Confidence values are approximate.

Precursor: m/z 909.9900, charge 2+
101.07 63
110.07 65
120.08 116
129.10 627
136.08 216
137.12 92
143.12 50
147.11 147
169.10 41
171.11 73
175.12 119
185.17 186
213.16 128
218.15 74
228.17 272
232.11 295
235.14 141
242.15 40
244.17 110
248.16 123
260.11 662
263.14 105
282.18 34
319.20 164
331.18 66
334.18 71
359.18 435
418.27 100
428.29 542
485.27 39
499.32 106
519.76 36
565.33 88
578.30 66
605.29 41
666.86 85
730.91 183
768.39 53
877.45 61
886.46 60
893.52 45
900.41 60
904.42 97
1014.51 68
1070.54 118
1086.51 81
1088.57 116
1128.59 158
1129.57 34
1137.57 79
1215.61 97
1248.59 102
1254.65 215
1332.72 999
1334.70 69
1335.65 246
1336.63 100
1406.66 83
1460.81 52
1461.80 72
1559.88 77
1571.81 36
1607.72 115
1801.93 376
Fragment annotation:
- 147.11: y1+
- 248.16: y2+
- 319.20: y3+
- 418.27: y4+
- 565.33: y5+
- 1332.72: y12+
- 666.86: y12++
- 1460.81: y13+
- 730.91: y13++
- 1559.88: y14+
- 260.11: b2+
- 359.18: b3+
- 578.30: b10++
- 1254.65: b11+
- 1571.81: b14+
- 129.10: y1-H2O+
- 519.76: b9-H2O++
- 1137.57: b10-H2O+
- 232.11: a2+
- 331.18: a3+
- 143.12: int(VA-CO)
- 171.11: int(VA)
- 228.17: int(VK)
- 101.07: imm(Q)
- 120.08: imm(F)
Hits:
1) C[+57.0215]VVKPQDQTVVFVATK, probability 99%
Mods: carbamidomethylation on C1
Molecular formula: C81H135N21O24S
Monoisotopic mass: 1817.9710 Da
Precursor error: -3.0 ppm
Explained intensity: 54%
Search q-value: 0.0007
From protein: ATP-dependent RNA helicase DDX54 (DDX54, A0A8V0ZFN9)
Stretches of unproven order: C1-V2, P5-V10

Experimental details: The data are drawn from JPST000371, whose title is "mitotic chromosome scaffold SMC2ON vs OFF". Species of origin: Gallus gallus. The study compares the protein composition of mitotic chromosome scaffolds from chicken cells with the condensin subunit SMC2 switched on or off. It uses SILAC labelling so that both conditions are mixed and quantified within the same runs. Recorded for this sample: material: mitotic chromosome scaffold; silac mix: SMC2 on versus SMC2 off. The peptides result from digestion with trypsin. Measurements were performed with LTQ Orbitrap Velos as the instrument.